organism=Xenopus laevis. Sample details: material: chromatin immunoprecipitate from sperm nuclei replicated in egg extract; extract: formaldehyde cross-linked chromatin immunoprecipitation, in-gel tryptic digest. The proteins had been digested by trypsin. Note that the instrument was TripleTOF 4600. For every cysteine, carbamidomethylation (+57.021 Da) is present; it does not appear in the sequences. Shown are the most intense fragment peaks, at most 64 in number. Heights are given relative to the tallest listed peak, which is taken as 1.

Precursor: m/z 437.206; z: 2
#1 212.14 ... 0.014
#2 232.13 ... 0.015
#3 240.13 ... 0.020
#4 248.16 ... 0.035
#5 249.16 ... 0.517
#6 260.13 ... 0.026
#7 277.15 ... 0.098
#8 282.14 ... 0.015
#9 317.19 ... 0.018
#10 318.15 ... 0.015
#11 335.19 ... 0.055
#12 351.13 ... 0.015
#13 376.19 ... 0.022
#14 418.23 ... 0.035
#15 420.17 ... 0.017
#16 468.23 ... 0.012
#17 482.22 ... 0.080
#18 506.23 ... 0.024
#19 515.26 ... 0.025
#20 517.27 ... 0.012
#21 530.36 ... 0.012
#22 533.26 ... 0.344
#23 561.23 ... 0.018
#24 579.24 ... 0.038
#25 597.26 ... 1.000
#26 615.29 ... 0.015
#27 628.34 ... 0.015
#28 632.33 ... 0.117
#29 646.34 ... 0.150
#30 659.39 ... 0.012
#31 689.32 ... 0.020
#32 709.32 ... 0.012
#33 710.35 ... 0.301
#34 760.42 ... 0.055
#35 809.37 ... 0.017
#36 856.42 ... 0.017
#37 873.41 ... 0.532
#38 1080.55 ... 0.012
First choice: YIDM[+15.9949]STK 99%
PTMs: oxidation on M4 | Chemical formula: C37H60N8O14S | Calculated mass: 872.3950 Da | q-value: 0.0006
Ion assignments:
#1 212.14 ... 0.014 n/a
#2 232.13 ... 0.015 n/a
#3 240.13 ... 0.020 n/a
#4 248.16 ... 0.035 y(2)
#5 249.16 ... 0.517 a(2)
#6 260.13 ... 0.026 n/a
#7 277.15 ... 0.098 b(2)
#8 282.14 ... 0.015 n/a
#9 317.19 ... 0.018 n/a
#10 318.15 ... 0.015 n/a
#11 335.19 ... 0.055 y(3)
#12 351.13 ... 0.015 n/a
#13 376.19 ... 0.022 n/a
#14 418.23 ... 0.035 n/a
#15 420.17 ... 0.017 n/a
#16 468.23 ... 0.012 n/a
#17 482.22 ... 0.080 y(4)
#18 506.23 ... 0.024 n/a
#19 515.26 ... 0.025 n/a
#20 517.27 ... 0.012 n/a
#21 530.36 ... 0.012 n/a
#22 533.26 ... 0.344 y(5)-CH4SO
#23 561.23 ... 0.018 n/a
#24 579.24 ... 0.038 y(5)-H2O
#25 597.26 ... 1.000 y(5)
#26 615.29 ... 0.015 n/a
#27 628.34 ... 0.015 n/a
#28 632.33 ... 0.117 n/a
#29 646.34 ... 0.150 y(6)-CH4SO
#30 659.39 ... 0.012 n/a
#31 689.32 ... 0.020 n/a
#32 709.32 ... 0.012 n/a
#33 710.35 ... 0.301 y(6)
#34 760.42 ... 0.055 n/a
#35 809.37 ... 0.017 n/a
#36 856.42 ... 0.017 n/a
#37 873.41 ... 0.532 n/a
#38 1080.55 ... 0.012 n/a